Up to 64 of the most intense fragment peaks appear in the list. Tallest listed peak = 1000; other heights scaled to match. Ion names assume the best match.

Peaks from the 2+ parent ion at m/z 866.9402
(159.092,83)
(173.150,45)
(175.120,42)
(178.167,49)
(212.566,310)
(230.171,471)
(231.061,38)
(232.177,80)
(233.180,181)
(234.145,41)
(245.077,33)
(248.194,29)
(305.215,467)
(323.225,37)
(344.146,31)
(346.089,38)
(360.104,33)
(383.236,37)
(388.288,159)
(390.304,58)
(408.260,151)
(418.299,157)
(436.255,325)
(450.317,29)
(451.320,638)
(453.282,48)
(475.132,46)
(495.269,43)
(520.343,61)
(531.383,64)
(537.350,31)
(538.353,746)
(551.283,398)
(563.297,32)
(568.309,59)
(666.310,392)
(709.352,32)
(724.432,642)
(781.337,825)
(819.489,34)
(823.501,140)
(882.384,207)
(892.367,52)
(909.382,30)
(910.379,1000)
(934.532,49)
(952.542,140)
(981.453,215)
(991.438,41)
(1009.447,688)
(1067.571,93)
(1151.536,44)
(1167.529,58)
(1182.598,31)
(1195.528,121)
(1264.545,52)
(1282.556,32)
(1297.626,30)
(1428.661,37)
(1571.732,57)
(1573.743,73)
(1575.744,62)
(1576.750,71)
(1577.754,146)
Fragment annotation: b5 at 910.379 | b4 at 781.337 | y2 at 538.353 | b6 at 1009.447 | y3 at 724.432 | y1 at 451.320 | intact tag at 305.215 | b2 at 551.283 | b3 at 666.310 | b1 at 436.255 | a6 at 981.453 | a5 at 882.384 | a1 at 408.260 | y4 at 823.501 | y5 at 952.542 | b7 at 1195.528 | y6 at 1067.571 | immonium W at 159.092 | y2-H2O at 520.343 | a7 at 1167.529 | b8-H2O at 1264.545 | b5-H2O at 892.367 | y5-H2O at 934.532 | int DDDE at 475.132 | b6-H2O at 991.438 | int DD at 231.061 | int DDD at 346.089 | int DE at 245.077 | int DDE at 360.104 | b8 at 1282.556 | y7 at 1182.598 | int DEV at 344.146 | y8 at 1297.626
Top hit: [TMTpro]-MDDDEVWSK[TMTpro]
Reliability: 0.99
Modified residues: a TMTpro tag on the N-terminus and a TMTpro tag on K9
Monoisotopic mass: 1731.8635 Da
Mass error: +1.4 ppm
Matched intensity: 75%
Bonds covered: 8 of 8
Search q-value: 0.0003
Order not shown by the fragments: none

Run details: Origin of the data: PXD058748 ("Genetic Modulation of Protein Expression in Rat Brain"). Material from Rattus norvegicus was analysed. Recorded for this sample: material: whole brain. The protease used was trypsin. Mass spectrometer: Orbitrap Fusion. Fragmentation method: HCD.